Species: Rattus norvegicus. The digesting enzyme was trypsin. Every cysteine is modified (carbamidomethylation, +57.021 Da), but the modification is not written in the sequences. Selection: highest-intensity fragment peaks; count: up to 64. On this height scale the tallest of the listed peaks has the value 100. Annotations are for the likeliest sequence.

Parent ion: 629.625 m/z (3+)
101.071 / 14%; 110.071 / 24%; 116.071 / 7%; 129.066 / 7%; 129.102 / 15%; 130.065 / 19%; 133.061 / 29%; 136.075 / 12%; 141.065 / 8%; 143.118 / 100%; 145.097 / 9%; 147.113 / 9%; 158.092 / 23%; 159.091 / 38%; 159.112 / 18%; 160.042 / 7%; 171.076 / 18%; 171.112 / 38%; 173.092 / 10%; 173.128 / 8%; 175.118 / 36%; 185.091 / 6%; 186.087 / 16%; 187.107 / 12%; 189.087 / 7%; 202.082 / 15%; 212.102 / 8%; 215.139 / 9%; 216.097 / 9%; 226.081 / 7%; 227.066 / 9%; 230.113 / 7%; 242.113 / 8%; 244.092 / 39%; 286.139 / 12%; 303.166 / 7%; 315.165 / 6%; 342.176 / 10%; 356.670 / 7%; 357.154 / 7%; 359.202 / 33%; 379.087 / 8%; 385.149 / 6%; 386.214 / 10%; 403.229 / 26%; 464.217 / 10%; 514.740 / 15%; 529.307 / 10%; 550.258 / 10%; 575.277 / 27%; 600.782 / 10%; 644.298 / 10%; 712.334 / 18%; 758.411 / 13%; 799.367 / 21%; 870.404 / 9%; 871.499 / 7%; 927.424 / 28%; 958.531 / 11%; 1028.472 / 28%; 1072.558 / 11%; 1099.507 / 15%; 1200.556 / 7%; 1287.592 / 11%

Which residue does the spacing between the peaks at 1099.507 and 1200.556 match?
Taking the difference yields 101.049, in agreement with threonine (T), residue mass 101.048.

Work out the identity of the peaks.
[(175.12, "y1"), (403.23, "y3"), (575.28, "y5"), (712.33, "y6"), (356.67, "y6^2+"), (799.37, "y7"), (870.40, "y8"), (927.42, "y9"), (464.22, "y9^2+"), (1028.47, "y10"), (514.74, "y10^2+"), (1099.51, "y11"), (550.26, "y11^2+"), (1200.56, "y12"), (600.78, "y12^2+"), (1287.59, "y13"), (644.30, "y13^2+"), (171.11, "b2"), (286.14, "b3"), (158.09, "y1-17"), (143.12, "a2"), (129.07, "internal GA"), (145.10, "internal TA-28"), (171.08, "internal ST-18"), (173.09, "internal TA"), (189.09, "internal ST"), (212.10, "internal ATG-18"), (216.10, "internal GAS"), (230.11, "internal ATG"), (244.09, "internal DQ"), (101.07, "imm. Q"), (110.07, "imm. H"), (159.09, "imm. W")]

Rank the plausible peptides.
AVDQWSTATGASHGDVER
Confidence in the match: 0.99

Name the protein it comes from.
Galectin-3-binding protein (Lgals3bp, O70513), residues 324 to 341.

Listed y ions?
y1, y3, y5, y6, y7, y8, y9, y10, y11, y12 and y13.

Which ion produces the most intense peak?
The ion observed at m/z 143.118 is a2. It represents the first 2 residues (AV), charge 1+, minus CO.